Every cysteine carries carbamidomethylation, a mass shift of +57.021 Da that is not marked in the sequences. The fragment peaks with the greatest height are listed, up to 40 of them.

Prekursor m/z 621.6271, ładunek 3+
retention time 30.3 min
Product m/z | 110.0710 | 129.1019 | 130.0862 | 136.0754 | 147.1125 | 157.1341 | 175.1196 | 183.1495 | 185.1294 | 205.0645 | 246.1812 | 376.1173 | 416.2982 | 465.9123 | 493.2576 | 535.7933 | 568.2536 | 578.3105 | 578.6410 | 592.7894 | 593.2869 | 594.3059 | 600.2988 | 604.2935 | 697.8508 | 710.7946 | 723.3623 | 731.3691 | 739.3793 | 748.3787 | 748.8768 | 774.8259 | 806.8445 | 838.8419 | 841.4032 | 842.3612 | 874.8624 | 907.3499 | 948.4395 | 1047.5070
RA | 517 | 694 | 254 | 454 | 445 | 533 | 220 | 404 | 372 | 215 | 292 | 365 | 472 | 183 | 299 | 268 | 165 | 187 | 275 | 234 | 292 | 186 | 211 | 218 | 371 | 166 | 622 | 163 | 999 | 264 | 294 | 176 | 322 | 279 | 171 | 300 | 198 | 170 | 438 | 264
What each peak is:
147.1125 → y(1) +K
948.4395 → y(8)
1047.5070 → y(9) +V
592.7894 → y(10)(2+) +H
697.8508 → y(12)(2+) +PL
748.3787 → y(13)(2+) +T
205.0645 → b(2) +M[Oxidation]G
129.1019 → y(1)-18
130.0862 → y(1)-17
739.3793 → y(13)-18(2+)
600.2988 → precursor-64(3+)
110.0710 → Imm-H
136.0754 → Imm-Y
593.2869 → y(10)(2+) 13C
748.8768 → y(13)(2+) 13C
Suggested sequence: M[Oxidation]GYTPLHVGCHYGNIK
Certainty: 99%
Modified residues: oxidation on M1
Chemical formula: C82H123N23O23S2
Calculated mass: 1861.8604 Da
Precursor error: -0.5 ppm
Explained intensity: 46%
Bonds covered: 7 of 15
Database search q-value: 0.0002

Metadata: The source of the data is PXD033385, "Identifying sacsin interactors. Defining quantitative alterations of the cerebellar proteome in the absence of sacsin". The study's record names Homo sapiens and Mus musculus. Experimental condition: strain: C57BL/6; material: cerebellum; genotype: Sacs knockout; extract: whole tissue lysate (8 M urea); method: Orbitrap Exploris 480. The protease here was trypsin. The fragments were produced by HCD.